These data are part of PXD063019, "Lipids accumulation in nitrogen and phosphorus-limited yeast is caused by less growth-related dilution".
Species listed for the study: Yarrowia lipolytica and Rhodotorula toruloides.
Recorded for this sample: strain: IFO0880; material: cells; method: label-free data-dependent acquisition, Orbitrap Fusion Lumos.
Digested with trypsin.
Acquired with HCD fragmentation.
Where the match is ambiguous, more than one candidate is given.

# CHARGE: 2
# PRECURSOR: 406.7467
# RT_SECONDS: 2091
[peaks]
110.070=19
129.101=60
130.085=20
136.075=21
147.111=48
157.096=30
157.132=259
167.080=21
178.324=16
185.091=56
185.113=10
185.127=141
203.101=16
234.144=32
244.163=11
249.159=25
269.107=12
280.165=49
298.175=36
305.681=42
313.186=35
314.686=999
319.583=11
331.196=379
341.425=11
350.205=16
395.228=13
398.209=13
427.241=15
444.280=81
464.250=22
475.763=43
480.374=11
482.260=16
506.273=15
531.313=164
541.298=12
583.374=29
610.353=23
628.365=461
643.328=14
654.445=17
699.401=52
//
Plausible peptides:
  LAPSLPSK (high, 99%)
Calculated mass: 811.4804 Da | Mass error: -1.9 ppm | Bond coverage: 7 of 7 | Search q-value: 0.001 | Precursor neutral mass: 811.479 Da | Residues the ladder does not order: none
Annotation:
y1: 147.111
y2: 234.144
y3: 331.196
y4: 444.280
y5: 531.313
y6: 628.365
y6++: 314.686
y7: 699.401
y7++: 350.205
b2: 185.127
y1-H2O: 129.101
y1-NH3: 130.085
y3-H2O: 313.186
y6-H2O: 610.353
y6-H2O++: 305.681
a2: 157.132
int PS-CO: 157.096
int PS-H2O: 167.080
int PS: 185.091
int PSL-H2O: 280.165
int PSL: 298.175
int PSLP: 395.228
int PSLPS: 482.260